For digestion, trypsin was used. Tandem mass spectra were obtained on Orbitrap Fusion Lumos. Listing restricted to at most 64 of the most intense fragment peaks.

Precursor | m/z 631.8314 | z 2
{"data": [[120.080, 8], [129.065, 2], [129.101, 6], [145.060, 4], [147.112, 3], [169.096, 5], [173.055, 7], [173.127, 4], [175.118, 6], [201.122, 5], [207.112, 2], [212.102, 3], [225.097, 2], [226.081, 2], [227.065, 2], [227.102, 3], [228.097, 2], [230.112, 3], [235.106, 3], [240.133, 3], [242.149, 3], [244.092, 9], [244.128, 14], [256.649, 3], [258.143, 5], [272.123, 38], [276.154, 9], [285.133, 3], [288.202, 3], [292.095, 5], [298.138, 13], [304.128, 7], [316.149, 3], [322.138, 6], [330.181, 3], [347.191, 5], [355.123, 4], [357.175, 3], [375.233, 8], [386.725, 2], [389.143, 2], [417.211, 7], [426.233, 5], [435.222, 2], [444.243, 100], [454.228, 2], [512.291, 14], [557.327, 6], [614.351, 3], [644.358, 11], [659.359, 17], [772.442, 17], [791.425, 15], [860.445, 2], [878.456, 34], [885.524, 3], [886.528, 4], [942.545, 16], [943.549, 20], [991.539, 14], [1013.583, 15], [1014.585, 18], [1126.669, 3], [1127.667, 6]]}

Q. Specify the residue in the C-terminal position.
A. Lysine (K)

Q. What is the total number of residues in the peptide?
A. It has 12 residues.

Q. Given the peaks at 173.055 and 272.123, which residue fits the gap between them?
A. gap=99.068; residue=valine (V); residue mass=99.068

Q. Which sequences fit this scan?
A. DGVISFSIPAEK (99%)

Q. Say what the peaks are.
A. 147.112 [y1 +K]; 276.154 [y2 +E]; 347.191 [y3 +A]; 444.243 [y4 +P]; 557.327 [y5 +I]; 644.358 [y6 +S]; 791.425 [y7 +F]; 878.456 [y8 +S]; 991.539 [y9 +I]; 173.055 [b2 +DG]; 272.123 [b3 +V]; 129.101 [y1-H2O]; 258.143 [y2-H2O]; 426.233 [y4-H2O]; 860.445 [y8-H2O]; 454.228 [b5-H2O]; 145.060 [a2]; 244.128 [a3]; 169.096 [int. PA]; 173.127 [int. IS-CO]; 201.122 [int. IS]; 207.112 [int. SF-CO]; 235.106 [int. SF]; 298.138 [int. PAE]; 304.128 [int. SFS-H2O]; 322.138 [int. SFS]; 435.222 [int. ISFS]; 120.080 [Imm-F]